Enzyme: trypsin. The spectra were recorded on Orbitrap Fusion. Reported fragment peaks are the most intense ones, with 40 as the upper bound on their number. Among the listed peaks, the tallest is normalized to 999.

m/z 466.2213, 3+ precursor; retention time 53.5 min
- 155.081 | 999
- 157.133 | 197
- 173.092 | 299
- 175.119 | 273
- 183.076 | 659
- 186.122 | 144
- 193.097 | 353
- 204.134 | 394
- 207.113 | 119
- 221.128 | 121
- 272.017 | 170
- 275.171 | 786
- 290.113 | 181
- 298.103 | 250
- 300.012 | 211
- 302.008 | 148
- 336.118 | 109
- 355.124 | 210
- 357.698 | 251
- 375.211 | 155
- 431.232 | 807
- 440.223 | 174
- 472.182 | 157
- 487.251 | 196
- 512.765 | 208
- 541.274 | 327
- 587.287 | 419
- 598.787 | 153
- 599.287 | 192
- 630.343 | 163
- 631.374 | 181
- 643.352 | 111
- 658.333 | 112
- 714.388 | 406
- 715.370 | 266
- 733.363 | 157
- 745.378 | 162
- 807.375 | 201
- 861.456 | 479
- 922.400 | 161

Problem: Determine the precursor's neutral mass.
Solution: Multiplying (m/z − 1.00728) by 3 gives a neutral mass of 1395.642 Da.

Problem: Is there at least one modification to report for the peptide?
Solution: No.

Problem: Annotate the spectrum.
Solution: 431.232: y8(2+), 275.171: y3, 183.076: b2-18, 861.456: y8, 714.388: y7, 204.134: y2, 541.274: y10(2+), 173.092: a2, 357.698: y7(2+), 298.103: b3-18, 355.124: b4-18, 512.765: y9(2+), 487.251: y5, 599.287: y11(2+) isotope, 440.223: ARPD internal, 375.211: FAR internal, 598.787: y11(2+), 186.122: y2-18, 643.352: y6, 336.118: DGY internal

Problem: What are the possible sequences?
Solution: EADGYFARPDAGK
Match confidence: confident

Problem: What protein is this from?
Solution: DNA-directed DNA polymerase (SPO3434, Q5LMX8, Ruegeria pomeroyi), residues 7 to 19.

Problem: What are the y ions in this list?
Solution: y2, y3, y5, y6, y7, y8, y9, y10 and y11.